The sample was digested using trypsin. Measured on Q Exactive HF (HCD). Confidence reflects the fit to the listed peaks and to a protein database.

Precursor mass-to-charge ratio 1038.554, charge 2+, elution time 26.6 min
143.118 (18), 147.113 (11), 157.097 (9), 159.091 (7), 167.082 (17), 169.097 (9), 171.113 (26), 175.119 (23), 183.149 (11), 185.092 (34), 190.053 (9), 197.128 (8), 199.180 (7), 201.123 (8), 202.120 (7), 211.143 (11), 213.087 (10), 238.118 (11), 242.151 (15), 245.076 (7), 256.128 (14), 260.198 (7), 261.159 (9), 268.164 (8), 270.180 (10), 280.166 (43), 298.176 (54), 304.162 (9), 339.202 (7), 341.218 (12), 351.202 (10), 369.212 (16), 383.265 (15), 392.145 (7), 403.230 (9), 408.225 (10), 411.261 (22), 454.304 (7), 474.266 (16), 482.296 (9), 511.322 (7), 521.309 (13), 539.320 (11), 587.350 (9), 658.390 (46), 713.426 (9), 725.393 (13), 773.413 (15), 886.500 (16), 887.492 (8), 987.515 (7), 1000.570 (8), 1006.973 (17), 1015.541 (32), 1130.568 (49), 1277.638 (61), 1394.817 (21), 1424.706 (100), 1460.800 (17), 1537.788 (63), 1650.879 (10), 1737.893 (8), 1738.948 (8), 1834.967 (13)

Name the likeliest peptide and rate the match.
AVAPSIIFFDELDALAVER 99%

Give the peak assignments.
143.12 [a2] | 157.10 [int. PS-CO] | 167.08 [int. PS-H2O] | 169.10 [int. AP] | 171.11 [b2] | 175.12 [y1] | 185.09 [int. PS] | 201.12 [int. SI] | 238.12 [int. APS-H2O] | 242.15 [b3] | 245.08 [int. DE] | 256.13 [int. APS] | 261.16 [int. IF] | 268.16 [int. VAP] | 280.17 [int. PSI-H2O] | 298.18 [int. PSI] | 304.16 [y2] | 339.20 [b4] | 369.21 [int. APSI] | 392.15 [int. FDE] | 403.23 [y3] | 408.23 [b5-H2O] | 411.26 [int. PSII] | 474.27 [y4] | 511.32 [a6] | 521.31 [b6-H2O] | 539.32 [b6] | 587.35 [y5] | 658.39 [y6] | 773.41 [y7] | 886.50 [y8] | 1015.54 [y9] | 1130.57 [y10] | 1277.64 [y11] | 1424.71 [y12] | 1537.79 [y13] | 1650.88 [y14] | 1737.89 [y15] | 1834.97 [y16]

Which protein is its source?
ATPase family gene 2 protein homolog A (AFG2A, Q8NB90), residues 718 to 736.